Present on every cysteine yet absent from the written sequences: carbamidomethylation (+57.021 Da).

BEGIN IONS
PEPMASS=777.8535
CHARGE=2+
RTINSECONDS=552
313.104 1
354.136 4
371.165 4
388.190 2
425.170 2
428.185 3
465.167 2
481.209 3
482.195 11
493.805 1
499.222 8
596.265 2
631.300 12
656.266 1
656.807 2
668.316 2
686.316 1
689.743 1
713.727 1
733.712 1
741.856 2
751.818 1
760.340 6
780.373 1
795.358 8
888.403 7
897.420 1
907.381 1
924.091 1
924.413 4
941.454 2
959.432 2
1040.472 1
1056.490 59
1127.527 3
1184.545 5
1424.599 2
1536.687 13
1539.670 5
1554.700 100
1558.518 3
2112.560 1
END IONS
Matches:
1. GGQQGAPAQEPTEER | 99%
Calculated mass: 1553.7070 Da
Error: -9.4 ppm
Explained intensity: 80%
Backbone bonds with an ion: 8 of 14
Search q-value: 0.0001
Protein: UDP-N-acetylglucosamine diphosphorylase (PDIGIT_LOCUS12813, A0A9W4XT37)
Residues: 19-33
Species: Periconia digitata
Observed mass: 1553.692 Da
Residues the ladder does not order: G1-Q3, P11-R15
Annotated peaks: 354.14 b(4)-NH3 | 371.17 b(4) | 428.19 b(5) | 481.21 b(6)-H2O | 482.20 b(6)-NH3 | 499.22 b(6) | 631.30 y(5) | 656.81 y(12)^2+ | 760.34 y(6) | 888.40 y(7) | 907.38 b(10)-NH3 | 924.41 b(10) | 959.43 y(8) | 1056.49 y(9) | 1127.53 y(10) | 1184.55 y(11) | 1554.70 prec

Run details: Taxonomy: Periconia digitata. Proteolysis: trypsin. These spectra were measured on timsTOF Pro.